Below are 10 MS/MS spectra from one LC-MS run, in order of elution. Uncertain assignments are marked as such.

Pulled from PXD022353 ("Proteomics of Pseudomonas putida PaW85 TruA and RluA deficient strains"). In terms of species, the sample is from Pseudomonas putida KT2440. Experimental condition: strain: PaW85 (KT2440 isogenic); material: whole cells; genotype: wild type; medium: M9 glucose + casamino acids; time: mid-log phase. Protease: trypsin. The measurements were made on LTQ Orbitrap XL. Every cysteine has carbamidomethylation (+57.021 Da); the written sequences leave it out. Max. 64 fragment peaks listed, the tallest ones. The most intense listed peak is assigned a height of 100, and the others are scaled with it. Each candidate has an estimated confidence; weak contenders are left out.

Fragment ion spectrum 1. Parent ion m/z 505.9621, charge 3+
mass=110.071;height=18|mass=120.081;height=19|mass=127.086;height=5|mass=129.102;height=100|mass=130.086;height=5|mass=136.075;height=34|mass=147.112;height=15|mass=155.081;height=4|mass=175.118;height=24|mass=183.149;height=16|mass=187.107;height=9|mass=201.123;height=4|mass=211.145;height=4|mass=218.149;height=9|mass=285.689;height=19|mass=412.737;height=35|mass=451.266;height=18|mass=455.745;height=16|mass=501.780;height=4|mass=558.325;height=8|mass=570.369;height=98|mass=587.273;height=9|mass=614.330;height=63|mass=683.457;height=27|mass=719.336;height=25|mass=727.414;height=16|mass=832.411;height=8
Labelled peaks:
y1 +K	147.112
y5	570.369
y5++	285.689
y6 +L	683.457
b6	719.336
b7 +I	832.411
y1-H2O	129.102
y1-NH3	130.086
y2-NH3	187.107
Imm-F	120.081
Match: DKEFQAILPLRGK selected as M+1
Est. probability: 90%
Modified residues: none
Formula: C69H115N19O19
Organism: Pseudomonas putida
Residues the ladder does not order: D1-A6, P9-G12

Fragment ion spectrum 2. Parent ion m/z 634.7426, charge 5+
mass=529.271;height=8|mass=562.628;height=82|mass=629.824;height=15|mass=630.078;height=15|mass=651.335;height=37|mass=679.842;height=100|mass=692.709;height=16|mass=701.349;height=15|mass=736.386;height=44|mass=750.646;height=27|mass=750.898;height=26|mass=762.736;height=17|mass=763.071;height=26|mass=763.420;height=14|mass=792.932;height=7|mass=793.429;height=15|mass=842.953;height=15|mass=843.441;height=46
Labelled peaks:
y9++	529.271
y11++ +PF	651.335
y12++ +G	679.842
y13++ +L	736.386
b15++	792.932
b15++ isotope	793.429
Match: GIPSSVEYRDGKPVVLLGPFPTREEAQAR selected as M+1
Est. probability: 60%
Not ruled out: something else (confidence 40%)

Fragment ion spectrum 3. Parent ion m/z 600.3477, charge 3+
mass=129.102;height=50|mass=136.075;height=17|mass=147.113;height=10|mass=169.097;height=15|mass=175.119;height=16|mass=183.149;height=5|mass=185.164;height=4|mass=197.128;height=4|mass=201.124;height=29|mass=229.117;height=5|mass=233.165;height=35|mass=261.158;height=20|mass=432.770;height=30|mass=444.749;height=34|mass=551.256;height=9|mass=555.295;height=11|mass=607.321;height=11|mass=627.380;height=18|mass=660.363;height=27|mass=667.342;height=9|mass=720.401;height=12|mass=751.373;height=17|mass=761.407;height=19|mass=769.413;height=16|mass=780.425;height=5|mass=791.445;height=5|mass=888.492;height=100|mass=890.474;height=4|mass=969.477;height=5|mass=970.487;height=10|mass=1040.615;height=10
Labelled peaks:
y1 +K	147.113
y2 +N	261.158
y5 +AQF	607.321
y6 +L	720.401
y7 +A	791.445
y8 +P	888.492
y8++	444.749
y1-H2O	129.102
b6-NH3	667.342
b7-NH3	780.425
Match: QAIDKQLLPALAQFNK selected as M+1
Est. probability: 90%
Modified residues: none
Formula: C82H136N22O23
Organism: Pseudomonas putida
Residues the ladder does not order: Q1-L8, A12-F14

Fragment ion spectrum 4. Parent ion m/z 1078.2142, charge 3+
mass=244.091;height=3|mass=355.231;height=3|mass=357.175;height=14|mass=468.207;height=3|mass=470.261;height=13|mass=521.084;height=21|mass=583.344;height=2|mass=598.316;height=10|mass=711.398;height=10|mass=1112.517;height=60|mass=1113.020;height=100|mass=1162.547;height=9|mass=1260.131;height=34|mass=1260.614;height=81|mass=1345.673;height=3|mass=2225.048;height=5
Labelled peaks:
y19++	1112.517
y22++ +PVV	1260.131
b3 +LLQ	355.231
b4 +D	470.261
b6 +AG	598.316
b7 +L	711.398
DAG internal	244.091
LQD internal	357.175
y19++ isotope	1113.020
Match: LLQDAGLPVVPPQEMTPAHFMEHMAVDKK selected as M+3
Est. probability: 50%
Not ruled out: LLQDAGLPVVPPQ(+0.98)EMTPAHFMEHMAVDKK selected as M+2 (confidence 5%); something else (confidence 45%)
The extra dalton could be deamidation or an isotope peak.

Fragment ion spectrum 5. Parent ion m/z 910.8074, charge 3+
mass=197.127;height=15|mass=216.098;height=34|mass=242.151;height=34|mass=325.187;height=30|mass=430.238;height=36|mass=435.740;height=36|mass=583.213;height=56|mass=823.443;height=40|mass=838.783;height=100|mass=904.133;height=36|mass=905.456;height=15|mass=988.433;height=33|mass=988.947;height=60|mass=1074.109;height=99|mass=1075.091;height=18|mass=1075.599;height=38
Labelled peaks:
y4	430.238
y7 +HQK	823.443
y19++	1074.109
y22+++ +HDD	838.783
b2 +SQ	216.098
b5 +HDD	583.213
Match: SQHDDPLLDSLLSLCVLHQKPASR selected as M+1
Est. probability: 60%
Not ruled out: something else (confidence 40%)

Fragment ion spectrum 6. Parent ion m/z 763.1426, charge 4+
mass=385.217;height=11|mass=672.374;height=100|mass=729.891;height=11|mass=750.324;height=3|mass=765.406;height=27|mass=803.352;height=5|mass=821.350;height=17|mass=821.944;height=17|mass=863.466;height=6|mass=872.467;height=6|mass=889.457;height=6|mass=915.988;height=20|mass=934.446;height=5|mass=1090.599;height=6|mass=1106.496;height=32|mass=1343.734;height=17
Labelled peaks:
y3 +THK	385.217
y7	863.466
y9 +VQ	1090.599
y12 +PGV	1343.734
y12++	672.374
y13++ +D	729.891
y14++ +A	765.406
y15++ +L	821.944
y16++ +T	872.467
y17++ +S	915.988
b9	934.446
b11 +GD	1106.496
b8-H2O	803.352
Match: IATAEYDGLGDISTLADPGVVQHLIDTHK
Est. probability: 60%
Not ruled out: IATGEYDALGDISTLADPGVVQHLIDTHK (confidence 25%)
The evidence is split between these peptides.

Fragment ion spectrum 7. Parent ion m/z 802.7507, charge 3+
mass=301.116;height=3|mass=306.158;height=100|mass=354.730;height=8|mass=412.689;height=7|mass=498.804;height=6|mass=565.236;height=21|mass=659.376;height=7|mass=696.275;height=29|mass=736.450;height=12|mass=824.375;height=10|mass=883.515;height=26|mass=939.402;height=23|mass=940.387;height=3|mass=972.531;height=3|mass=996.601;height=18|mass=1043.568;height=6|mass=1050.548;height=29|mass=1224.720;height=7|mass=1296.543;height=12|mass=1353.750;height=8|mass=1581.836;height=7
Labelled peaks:
y2 +MR	306.158
y5 +GSD	565.236
y6 +M	696.275
y7 +K	824.375
y7++	412.689
y8 +D	939.402
y11 +DEI	1296.543
b7	736.450
b8 +F	883.515
b9 +L	996.601
b9++	498.804
b11 +LD	1224.720
b12 +E	1353.750
b14 +ID	1581.836
b19++	1050.548
Match: VGVRNPLFLLDEIDKMGSDMR selected as M+1
Est. probability: 99%
Modified residues: none
Formula: C104H173N29O32S2
Organism: Pseudomonas putida
Residues the ladder does not order: V1-L7, G17-D19, M20-R21

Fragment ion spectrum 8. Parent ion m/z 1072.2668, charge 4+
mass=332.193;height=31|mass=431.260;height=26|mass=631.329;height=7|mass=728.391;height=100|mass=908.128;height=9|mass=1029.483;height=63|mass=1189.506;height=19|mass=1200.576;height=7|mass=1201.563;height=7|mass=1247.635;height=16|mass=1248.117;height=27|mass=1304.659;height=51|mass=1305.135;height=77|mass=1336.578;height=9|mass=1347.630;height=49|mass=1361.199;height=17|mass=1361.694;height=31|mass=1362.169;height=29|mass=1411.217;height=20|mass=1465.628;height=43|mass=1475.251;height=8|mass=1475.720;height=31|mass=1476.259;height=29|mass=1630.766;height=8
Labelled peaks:
y3 +NAK	332.193
y4 +V	431.260
y6 +AE	631.329
y7 +P	728.391
y10 +GDE	1029.483
y11 +C	1189.506
y12 +F	1336.578
y13 +E	1465.628
b10	1200.576
b11 +F	1347.630
b14 +PAD	1630.766
b22++	1247.635
b23++ +N(+0.98)	1305.135
b24++ +L	1361.694
b24+++	908.128
b25++ +V	1411.217
b26++ +E	1475.720
Match: DIVWHSVAEYFPADPERPTLGIN(+0.98)LVEFCGDEPAEVNAK
Est. probability: 70%
Not ruled out: DIVWHSVAEYFPADPERPTLGINLVEFCGDEPAEVNAK selected as M+1 (confidence 20%)
The extra dalton could be deamidation or an isotope peak.
Organism: Pseudomonas putida

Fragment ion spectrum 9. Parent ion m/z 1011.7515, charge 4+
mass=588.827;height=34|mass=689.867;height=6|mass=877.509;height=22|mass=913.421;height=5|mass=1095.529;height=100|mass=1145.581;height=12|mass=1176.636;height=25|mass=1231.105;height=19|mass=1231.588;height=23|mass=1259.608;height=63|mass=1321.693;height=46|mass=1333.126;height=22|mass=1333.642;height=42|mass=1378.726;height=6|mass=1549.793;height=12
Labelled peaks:
y18++	1095.529
y21++ +GDV	1231.105
y22++ +G	1259.608
y23++ +F	1333.126
b8	877.509
b11 +PMA	1176.636
b11++	588.827
b13 +MA	1378.726
b13++	689.867
Match: VSLVHIVEPMAMAFGGDVPMDLSQLQQQQFDQAKER selected as M+1
Est. probability: 60%
Not ruled out: something else (confidence 40%)

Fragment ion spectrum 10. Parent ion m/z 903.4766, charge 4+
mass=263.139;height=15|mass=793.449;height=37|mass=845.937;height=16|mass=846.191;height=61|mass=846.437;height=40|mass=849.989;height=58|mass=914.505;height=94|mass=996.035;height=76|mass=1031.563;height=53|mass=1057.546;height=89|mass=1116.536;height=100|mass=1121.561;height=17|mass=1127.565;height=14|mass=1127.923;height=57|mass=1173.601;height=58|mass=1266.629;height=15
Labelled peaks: none
Match: no reliable match